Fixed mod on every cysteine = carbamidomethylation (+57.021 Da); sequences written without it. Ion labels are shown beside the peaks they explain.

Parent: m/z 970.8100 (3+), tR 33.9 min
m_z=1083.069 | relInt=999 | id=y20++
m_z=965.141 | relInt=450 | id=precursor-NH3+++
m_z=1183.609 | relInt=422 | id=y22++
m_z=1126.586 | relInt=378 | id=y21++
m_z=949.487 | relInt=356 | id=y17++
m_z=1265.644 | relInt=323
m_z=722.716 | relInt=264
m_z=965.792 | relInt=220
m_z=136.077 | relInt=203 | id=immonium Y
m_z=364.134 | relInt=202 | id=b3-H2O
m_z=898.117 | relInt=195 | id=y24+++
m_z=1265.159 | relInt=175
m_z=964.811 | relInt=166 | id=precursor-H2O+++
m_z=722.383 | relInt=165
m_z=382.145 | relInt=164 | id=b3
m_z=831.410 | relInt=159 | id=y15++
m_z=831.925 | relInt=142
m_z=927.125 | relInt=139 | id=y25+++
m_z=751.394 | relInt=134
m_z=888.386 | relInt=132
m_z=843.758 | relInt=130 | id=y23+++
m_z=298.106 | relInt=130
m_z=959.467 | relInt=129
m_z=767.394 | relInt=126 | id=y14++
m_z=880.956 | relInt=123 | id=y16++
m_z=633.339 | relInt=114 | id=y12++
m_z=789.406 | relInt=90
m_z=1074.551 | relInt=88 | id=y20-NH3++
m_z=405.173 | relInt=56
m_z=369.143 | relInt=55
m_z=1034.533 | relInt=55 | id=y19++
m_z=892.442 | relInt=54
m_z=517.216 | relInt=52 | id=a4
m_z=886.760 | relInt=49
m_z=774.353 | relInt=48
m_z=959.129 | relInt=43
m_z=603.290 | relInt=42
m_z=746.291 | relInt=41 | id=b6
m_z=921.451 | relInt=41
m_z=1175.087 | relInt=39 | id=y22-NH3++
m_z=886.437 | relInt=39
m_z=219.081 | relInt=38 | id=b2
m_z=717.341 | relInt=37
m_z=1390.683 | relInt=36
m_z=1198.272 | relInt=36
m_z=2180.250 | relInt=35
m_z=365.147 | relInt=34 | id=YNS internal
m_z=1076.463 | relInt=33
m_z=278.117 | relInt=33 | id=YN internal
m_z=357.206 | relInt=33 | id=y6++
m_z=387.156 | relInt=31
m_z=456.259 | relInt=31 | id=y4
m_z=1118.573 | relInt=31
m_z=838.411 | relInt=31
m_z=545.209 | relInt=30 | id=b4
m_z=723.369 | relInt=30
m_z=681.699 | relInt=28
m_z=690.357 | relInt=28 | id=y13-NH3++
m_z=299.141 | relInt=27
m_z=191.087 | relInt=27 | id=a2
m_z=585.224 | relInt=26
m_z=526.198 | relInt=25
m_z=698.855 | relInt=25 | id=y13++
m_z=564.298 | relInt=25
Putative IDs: {"MSYYNSPGLHVQHMGTSHGITRPSPR": "99%"}
PTMs: none
Theoretical neutral mass: 2909.3813 Da
Error: +9.2 ppm
Intensity explained: 64%
Organism: Homo sapiens
Residues whose order the peaks leave open: G8-L9, G15-I20, T21-R22, P23-R26

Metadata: The sample analysed here came from Homo sapiens. Fragmentation type: HCD.